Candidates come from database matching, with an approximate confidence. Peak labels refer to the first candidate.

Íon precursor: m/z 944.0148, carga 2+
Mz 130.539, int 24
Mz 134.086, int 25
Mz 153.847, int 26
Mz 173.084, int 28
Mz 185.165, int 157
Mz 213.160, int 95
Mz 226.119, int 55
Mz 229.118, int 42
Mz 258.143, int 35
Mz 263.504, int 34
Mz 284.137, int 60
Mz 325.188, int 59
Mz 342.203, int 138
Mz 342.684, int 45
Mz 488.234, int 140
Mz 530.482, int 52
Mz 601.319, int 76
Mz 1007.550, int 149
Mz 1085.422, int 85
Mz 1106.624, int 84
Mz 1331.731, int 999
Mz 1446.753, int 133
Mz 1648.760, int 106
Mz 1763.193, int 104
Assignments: 1007.550 -> y8 | 1106.624 -> y9 | 1331.731 -> y12 | 1446.753 -> y13 | 213.160 -> b2 | 342.203 -> b3 | 185.165 -> a2 | 226.119 -> int PGA | 229.118 -> int EV | 325.188 -> int PGAV
Peptide matches:
1. VIEVDPGAVLTE(cam)FSVVR (confidence 35%)
Neutral mass: 1886.015 Da

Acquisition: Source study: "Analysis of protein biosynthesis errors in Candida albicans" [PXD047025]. The sample comes from Candida albicans. Recorded for this sample: strain: T0; genotype: wild type; material: cells; medium: YPD; time: exponential phase (OD 1.0-1.5). Proteins were proteolysed with trypsin. Tandem mass spectra were obtained on Q Exactive.